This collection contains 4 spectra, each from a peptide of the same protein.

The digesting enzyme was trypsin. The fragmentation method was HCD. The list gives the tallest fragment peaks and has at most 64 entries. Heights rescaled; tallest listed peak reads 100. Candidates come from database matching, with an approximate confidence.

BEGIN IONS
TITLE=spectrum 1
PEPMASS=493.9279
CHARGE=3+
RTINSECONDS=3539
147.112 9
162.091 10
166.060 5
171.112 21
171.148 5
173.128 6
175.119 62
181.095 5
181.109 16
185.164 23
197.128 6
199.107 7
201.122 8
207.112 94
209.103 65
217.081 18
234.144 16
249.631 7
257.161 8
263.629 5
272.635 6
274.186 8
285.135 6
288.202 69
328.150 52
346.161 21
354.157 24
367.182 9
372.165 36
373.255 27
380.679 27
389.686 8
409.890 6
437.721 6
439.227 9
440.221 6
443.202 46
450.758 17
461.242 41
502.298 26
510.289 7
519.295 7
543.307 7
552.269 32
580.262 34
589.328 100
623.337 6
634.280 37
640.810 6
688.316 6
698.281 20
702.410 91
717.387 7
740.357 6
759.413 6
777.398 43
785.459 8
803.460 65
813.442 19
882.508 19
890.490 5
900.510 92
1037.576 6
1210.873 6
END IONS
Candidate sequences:
- SFHAHPTLSEVVR, probability 99%
Fragment ions:
m/z 589.33: y5
m/z 207.11: a2
m/z 900.51: y8
m/z 702.41: y6
m/z 803.46: y7
m/z 209.10: int HA
m/z 175.12: y1
m/z 443.20: b4
m/z 372.17: b3
m/z 580.26: b5
m/z 552.27: a5
m/z 373.26: y3
m/z 380.68: b7-H2O++
m/z 502.30: y4
m/z 354.16: b3-H2O
m/z 346.16: int HAH
m/z 171.11: int PT-CO
m/z 882.51: y8-H2O
m/z 217.08: int SE
m/z 450.76: y8++
m/z 181.11: int HA-CO
m/z 257.16: y2-NH3
m/z 201.12: int LS
m/z 785.46: y7-H2O
m/z 389.69: b7++
m/z 274.19: y2
m/z 519.30: y9++
m/z 199.11: int PT
m/z 510.29: y9-H2O++
m/z 173.13: int LS-CO
m/z 1037.58: y9
m/z 285.14: int FH
m/z 623.34: y11++
m/z 181.10: int PT-H2O

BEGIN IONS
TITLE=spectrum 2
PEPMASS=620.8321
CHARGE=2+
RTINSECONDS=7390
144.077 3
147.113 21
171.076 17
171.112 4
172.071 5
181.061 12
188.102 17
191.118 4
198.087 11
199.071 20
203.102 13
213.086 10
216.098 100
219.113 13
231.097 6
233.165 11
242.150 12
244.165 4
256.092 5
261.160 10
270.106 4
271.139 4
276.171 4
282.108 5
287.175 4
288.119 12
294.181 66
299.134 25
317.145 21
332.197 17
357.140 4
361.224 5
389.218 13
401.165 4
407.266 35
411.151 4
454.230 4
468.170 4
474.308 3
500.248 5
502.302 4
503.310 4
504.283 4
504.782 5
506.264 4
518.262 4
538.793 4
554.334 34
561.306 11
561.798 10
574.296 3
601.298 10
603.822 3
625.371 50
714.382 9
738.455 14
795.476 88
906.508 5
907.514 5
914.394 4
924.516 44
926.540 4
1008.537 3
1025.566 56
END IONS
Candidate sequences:
- TNTEGIAFLFK, probability 99%
Fragment ions:
m/z 216.10: b2
m/z 795.48: y7
m/z 294.18: y2
m/z 1025.57: y9
m/z 625.37: y5
m/z 924.52: y8
m/z 407.27: y3
m/z 554.33: y4
m/z 299.13: b3-H2O
m/z 147.11: y1
m/z 317.15: b3
m/z 199.07: b2-NH3
m/z 188.10: a2
m/z 332.20: int IAF
m/z 738.46: y6
m/z 203.10: int TE-CO
m/z 389.22: int GIAF
m/z 219.11: int AF
m/z 242.15: int GIA
m/z 288.12: int TEG
m/z 561.31: y10-H2O++
m/z 233.17: int FL-CO
m/z 198.09: b2-H2O
m/z 261.16: int FL
m/z 213.09: int TE-H2O
m/z 561.80: y10-NH3++
m/z 231.10: int TE
m/z 907.51: y8-H2O 13C
m/z 504.78: y9-H2O++ 13C
m/z 906.51: y8-H2O
m/z 276.17: y2-H2O
m/z 191.12: int AF-CO
m/z 504.28: y9-H2O++
m/z 270.11: int TEG-H2O
m/z 171.11: int GI
m/z 1008.54: y9-NH3

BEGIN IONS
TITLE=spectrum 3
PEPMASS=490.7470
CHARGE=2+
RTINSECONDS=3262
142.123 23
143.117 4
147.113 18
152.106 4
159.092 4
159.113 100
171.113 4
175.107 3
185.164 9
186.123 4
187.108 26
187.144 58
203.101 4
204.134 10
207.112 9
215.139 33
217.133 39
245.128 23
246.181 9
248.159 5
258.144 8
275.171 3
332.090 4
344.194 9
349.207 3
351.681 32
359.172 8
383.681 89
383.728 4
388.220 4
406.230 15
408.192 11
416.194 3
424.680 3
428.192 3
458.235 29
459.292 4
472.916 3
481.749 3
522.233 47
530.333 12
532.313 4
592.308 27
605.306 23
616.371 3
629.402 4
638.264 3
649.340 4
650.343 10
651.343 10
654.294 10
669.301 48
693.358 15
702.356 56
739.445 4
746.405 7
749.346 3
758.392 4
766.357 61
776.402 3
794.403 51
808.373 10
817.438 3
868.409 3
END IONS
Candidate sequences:
- ITPFNGM[+15.9949]GK, probability 99%
Fragment ions:
m/z 383.68: y7++
m/z 766.36: y7
m/z 187.14: a2
m/z 702.36: y7-CH4SO
m/z 669.30: y6
m/z 522.23: y5
m/z 215.14: b2
m/z 351.68: y7-CH4SO++
m/z 458.24: y5-CH4SO
m/z 187.11: y2-NH3
m/z 605.31: y6-CH4SO
m/z 147.11: y1
m/z 408.19: y4
m/z 204.13: y2
m/z 344.19: y4-CH4SO
m/z 359.17: int PFN
m/z 186.12: y2-H2O
m/z 416.19: int PFNG

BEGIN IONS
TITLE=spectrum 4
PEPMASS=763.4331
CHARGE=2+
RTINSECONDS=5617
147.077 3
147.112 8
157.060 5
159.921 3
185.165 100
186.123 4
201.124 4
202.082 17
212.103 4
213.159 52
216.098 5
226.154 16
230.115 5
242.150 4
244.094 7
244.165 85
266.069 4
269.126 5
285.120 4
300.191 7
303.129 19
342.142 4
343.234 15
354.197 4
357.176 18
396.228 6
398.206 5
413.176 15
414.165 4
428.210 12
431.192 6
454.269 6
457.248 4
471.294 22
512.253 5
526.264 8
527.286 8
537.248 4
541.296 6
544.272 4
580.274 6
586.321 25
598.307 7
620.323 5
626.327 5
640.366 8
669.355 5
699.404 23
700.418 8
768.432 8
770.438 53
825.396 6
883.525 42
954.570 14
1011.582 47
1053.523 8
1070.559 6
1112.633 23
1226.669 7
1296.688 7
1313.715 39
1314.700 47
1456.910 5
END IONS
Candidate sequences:
- IVSNTGALALDQVPK, probability 99%
Fragment ions:
m/z 185.17: a2
m/z 244.17: y2
m/z 770.44: y7
m/z 213.16: b2
m/z 1011.58: y10
m/z 883.53: y8
m/z 1313.72: y13
m/z 586.32: y5
m/z 699.40: y6
m/z 1112.63: y11
m/z 471.29: y4
m/z 303.13: int SNT
m/z 357.18: int LDQ
m/z 202.08: int SN
m/z 226.15: y2-H2O
m/z 343.23: y3
m/z 954.57: y9
m/z 147.11: y1
m/z 244.09: int DQ
m/z 1296.69: y13-NH3
m/z 1226.67: y12
m/z 300.19: b3
m/z 396.23: b4-H2O
m/z 454.27: y4-NH3
m/z 230.12: int TGA
m/z 216.10: int NT
m/z 285.12: int SNT-H2O
m/z 212.10: int TGA-H2O
m/z 242.15: int GAL

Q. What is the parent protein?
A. Dihydrolipoyl dehydrogenase (B9G79_05640, A0A1Z3N6K9, Bdellovibrio bacteriovorus).

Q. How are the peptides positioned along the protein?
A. TNTEGIAFLFK (96-106), ITPFNGMGK (110-118), IVSNTGALALDQVPK (163-177), SFHAHPTLSEVVR (444-456).

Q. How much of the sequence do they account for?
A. A total of 48 of 469 residues (10%).